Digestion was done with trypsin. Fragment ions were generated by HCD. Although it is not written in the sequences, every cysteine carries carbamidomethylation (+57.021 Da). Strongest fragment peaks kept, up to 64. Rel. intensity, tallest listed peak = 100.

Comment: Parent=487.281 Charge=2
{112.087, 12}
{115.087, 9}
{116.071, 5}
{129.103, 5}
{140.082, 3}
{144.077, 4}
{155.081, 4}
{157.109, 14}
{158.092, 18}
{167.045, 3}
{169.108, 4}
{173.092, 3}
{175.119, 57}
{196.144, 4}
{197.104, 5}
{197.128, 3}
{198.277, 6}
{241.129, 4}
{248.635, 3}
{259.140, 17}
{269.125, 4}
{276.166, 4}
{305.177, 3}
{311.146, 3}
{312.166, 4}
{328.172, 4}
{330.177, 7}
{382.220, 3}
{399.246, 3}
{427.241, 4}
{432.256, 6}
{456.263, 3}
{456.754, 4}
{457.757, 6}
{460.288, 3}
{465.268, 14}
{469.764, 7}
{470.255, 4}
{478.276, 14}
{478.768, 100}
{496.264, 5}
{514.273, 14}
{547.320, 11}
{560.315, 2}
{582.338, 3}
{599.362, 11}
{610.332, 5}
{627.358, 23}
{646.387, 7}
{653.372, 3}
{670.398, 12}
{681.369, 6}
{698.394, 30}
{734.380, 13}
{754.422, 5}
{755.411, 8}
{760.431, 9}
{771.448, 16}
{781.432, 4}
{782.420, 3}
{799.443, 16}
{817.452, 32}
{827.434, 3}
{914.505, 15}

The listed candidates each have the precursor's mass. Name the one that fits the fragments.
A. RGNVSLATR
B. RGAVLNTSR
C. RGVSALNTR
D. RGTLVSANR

A = RGNVSLATR.

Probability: 0.99
What each peak is: immonium R-NH3 = 112.087, internal AT-H2O = 155.081, y1-H2O = 157.109, y1-NH3 = 158.092, internal AT = 173.092, y1 = 175.119, b2-NH3 = 197.104, b5-H2O^2 = 248.635, y2-NH3 = 259.140, y2 = 276.166, b6-H2O^2 = 305.177, b3-NH3 = 311.146, b3 = 328.172, y3-NH3 = 330.177, a4 = 399.246, b4 = 427.241, y4 = 460.288, p-H2O^2 = 478.276, p-NH3^2 = 478.768, b5-H2O = 496.264, b5 = 514.273, y5 = 547.320, a6 = 599.362, b6-NH3 = 610.332, b6 = 627.358, y6 = 646.387, a7 = 670.398, b7-NH3 = 681.369, b7 = 698.394, y7 = 760.431, a8 = 771.448, b8-H2O = 781.432, b8-NH3 = 782.420, b8 = 799.443, y8 = 817.452